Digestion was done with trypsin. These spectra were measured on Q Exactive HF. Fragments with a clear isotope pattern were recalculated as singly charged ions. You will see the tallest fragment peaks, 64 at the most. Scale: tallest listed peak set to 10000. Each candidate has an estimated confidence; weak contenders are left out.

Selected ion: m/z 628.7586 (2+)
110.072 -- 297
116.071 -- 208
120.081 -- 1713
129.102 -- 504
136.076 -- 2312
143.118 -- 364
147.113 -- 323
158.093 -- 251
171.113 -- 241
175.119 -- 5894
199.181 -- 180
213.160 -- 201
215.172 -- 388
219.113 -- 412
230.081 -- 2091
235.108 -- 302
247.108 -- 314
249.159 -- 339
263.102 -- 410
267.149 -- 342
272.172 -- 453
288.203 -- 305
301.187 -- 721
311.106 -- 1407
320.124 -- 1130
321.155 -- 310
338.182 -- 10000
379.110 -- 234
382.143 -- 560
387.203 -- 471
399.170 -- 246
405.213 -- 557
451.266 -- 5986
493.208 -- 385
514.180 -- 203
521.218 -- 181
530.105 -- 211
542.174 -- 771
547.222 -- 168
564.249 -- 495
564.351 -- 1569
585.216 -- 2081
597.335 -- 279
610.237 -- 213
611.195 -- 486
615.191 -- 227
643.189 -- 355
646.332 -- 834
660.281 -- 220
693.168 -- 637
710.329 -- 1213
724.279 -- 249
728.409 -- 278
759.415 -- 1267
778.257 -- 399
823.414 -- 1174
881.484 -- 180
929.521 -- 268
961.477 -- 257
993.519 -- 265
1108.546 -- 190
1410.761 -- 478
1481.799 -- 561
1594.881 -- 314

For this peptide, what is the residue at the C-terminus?
Arginine (R)

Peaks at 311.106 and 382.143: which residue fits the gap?
The spacing comes out at 71.037. That corresponds to alanine (A), residue mass 71.037.

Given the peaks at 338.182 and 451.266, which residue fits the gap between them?
A difference of 113.084 is observed; it matches leucine or isoleucine (L/I), residue mass 113.084.

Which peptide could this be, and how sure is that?
YM(ox)AC(cam)C(triox)LLYR - 0.90

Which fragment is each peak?
175.119  y1
338.182  y2
451.266  y3
564.351  y4
547.222  y8^2+
311.106  b2
382.143  b3
542.174  b4
693.168  b5
158.093  y1-17
321.155  y2-17
247.108  b2-64
514.180  a4
379.110  int M(ox)AC(cam)
530.105  int M(ox)AC(cam)C(triox)
136.076  immonium Y

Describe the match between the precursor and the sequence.
From the calculated m/z, 628.7591, an error of -0.7 ppm follows.

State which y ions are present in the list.
y1, y2, y3, y4 and y8.

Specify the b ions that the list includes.
b2, b3, b4 and b5.

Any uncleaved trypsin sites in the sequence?
None present.